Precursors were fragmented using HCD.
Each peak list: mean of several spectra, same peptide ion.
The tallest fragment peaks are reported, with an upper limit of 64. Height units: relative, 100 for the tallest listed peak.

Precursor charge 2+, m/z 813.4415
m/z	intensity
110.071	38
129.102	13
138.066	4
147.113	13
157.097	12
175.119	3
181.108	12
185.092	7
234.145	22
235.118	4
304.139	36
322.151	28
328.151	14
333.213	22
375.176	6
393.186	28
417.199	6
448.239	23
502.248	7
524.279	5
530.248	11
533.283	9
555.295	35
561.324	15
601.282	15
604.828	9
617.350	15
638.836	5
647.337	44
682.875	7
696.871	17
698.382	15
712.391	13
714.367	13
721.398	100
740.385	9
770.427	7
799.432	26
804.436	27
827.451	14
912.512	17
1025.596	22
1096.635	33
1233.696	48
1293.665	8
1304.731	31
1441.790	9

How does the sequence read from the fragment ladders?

Precursor at m/z 813.4415 and 2+, hence neutral mass 1624.868 Da.

y-ion series, C-terminus onward, starting at 19.018 (water plus a proton):
y1 147.113: +128.095 = K
y2 234.145: +87.032 = S
y3 333.213: +99.068 = V
y4 448.239: +115.026 = D
y5 561.324: +113.085 = L/I
y6 698.382: +137.058 = H
y7 799.432: +101.050 = T
y8 912.512: +113.080 = L/I
y9 1025.596: +113.084 = L/I
y10 1096.635: +71.039 = A
y11 1233.696: +137.061 = H
y12 1304.731: +71.035 = A
y13 1441.790: +137.059 = H
Between the last y ion and the whole peptide (MH+): 184.09 = a mass that would fit P + S

Take a proton (1.007) as the start and read the b series from the N-terminus:
b2 185.092: +184.085 = a mass that would fit P + S
b3 322.151: +137.059 = H
b4 393.186: +71.035 = A
b5 530.248: +137.062 = H
b6 601.282: +71.034 = A
b7 714.367: +113.085 = L/I
b8 827.451: +113.084 = L/I
b ion 1293.665: +466.214 = a gap that this step does not resolve
Remaining mass between the last b ion and MH+ - H2O: 314.20 = a gap that this step does not resolve

Together the steps give <gap 184.085>HAHALLTHLDVSK, with each open stretch written as its mass. Any L could be I.

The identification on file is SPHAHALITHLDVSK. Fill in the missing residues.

184.085: SP, 184.085 by calculation
Whole peptide: calculated 1624.869 Da, measured 1624.868.

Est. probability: 99%
Annotation: {"110.071": "imm H", "129.102": "y1-H2O", "147.113": "y1", "157.097": "a2", "185.092": "b2", "234.145": "y2", "235.118": "int PH", "304.139": "b3-H2O", "322.151": "b3", "333.213": "y3", "375.176": "b4-H2O", "393.186": "b4", "417.199": "int HAHA", "448.239": "y4", "502.248": "a5", "524.279": "b10-H2O++", "530.248": "b5", "533.283": "b10++", "561.324": "y5", "601.282": "b6", "617.350": "y11++", "647.337": "b12++", "696.871": "b13++", "698.382": "y6", "712.391": "y13-H2O++", "714.367": "b7", "721.398": "y13++", "740.385": "b14++", "799.432": "y7", "804.436": "p-H2O++", "827.451": "b8", "912.512": "y8", "1025.596": "y9", "1096.635": "y10", "1233.696": "y11", "1293.665": "b12", "1304.731": "y12", "1441.790": "y13"}